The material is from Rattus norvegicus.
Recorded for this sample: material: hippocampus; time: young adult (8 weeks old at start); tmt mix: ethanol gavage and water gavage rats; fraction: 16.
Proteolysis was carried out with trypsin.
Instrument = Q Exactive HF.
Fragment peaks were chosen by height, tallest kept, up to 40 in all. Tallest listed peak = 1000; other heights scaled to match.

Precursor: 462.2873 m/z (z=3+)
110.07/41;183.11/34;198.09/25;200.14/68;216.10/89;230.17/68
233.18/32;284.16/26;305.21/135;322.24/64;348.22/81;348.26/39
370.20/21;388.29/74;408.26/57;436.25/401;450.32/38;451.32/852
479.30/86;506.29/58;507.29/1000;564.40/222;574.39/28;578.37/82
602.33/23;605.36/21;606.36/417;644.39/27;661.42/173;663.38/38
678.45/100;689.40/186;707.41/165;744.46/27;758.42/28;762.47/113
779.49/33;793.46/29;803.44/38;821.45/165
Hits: {"[TMTpro]-MAVTNLK[TMTpro]": "firm"}
Calculated mass: 1383.8405 Da | Error: -0.3 ppm | Cleavages seen: 6 of 6 | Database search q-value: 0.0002 | From protein: Exocyst complex component 2 (Exoc2, O54921) | Protein positions: 185-191 | Protein's organism: Rattus norvegicus
Peaks accounted for: TN-H2O internal 198.09 | TN internal 216.10 | cleaved tag 305.21 | a1 408.26 | b1 436.25 | y1 451.32 | a2 479.30 | b2 507.29 | y2 564.40 | a3 578.37 | b3 606.36 | y3-NH3 661.42 | y3 678.45 | b4-H2O 689.40 | b4 707.41 | y4-NH3 762.47 | y4 779.49 | a5 793.46 | b5-H2O 803.44 | b5 821.45